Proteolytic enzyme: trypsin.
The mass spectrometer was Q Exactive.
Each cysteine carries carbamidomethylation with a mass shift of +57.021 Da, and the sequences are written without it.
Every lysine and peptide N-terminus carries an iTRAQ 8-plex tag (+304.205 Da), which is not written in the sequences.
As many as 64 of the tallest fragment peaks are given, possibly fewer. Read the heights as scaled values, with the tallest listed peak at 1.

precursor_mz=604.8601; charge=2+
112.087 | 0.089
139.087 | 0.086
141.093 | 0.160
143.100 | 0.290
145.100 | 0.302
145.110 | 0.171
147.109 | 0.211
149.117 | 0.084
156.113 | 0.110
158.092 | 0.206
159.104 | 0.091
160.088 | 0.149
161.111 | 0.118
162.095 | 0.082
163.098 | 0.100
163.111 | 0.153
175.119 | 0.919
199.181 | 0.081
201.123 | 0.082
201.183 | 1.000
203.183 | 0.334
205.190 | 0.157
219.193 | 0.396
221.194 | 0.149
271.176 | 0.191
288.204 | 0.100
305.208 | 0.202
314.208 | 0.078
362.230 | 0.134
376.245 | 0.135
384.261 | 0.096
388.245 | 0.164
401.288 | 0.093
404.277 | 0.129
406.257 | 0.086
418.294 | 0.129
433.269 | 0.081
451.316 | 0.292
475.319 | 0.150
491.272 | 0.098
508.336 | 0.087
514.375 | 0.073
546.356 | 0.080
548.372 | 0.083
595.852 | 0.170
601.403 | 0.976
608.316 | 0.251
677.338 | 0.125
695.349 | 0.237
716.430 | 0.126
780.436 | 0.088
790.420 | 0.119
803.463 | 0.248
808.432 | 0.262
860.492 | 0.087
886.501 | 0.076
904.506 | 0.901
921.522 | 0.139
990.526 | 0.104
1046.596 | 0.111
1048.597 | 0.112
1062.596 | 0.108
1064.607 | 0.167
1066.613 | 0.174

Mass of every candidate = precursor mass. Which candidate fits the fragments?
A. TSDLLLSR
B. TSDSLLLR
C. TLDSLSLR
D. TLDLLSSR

B, which is TSDSLLLR. b and y ion matches: 6 for A, 12 for B, 5 for C and 3 for D.

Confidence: 99%
Ion assignments: y1 at 175.119, y2 at 288.204, y3 at 401.288, y4 at 514.375, y5 at 601.403, y6 at 716.430, y7 at 803.463, b1 at 406.257, b3 at 608.316, b4 at 695.349, b5 at 808.432, b6 at 921.522, y1-NH3 at 158.092, y2-NH3 at 271.176, y3-NH3 at 384.261, b4-H2O at 677.338, b5-H2O at 790.420, a5 at 780.436, prec-H2O++ at 595.852, int SLL at 314.208, R-NH3 immonium at 112.087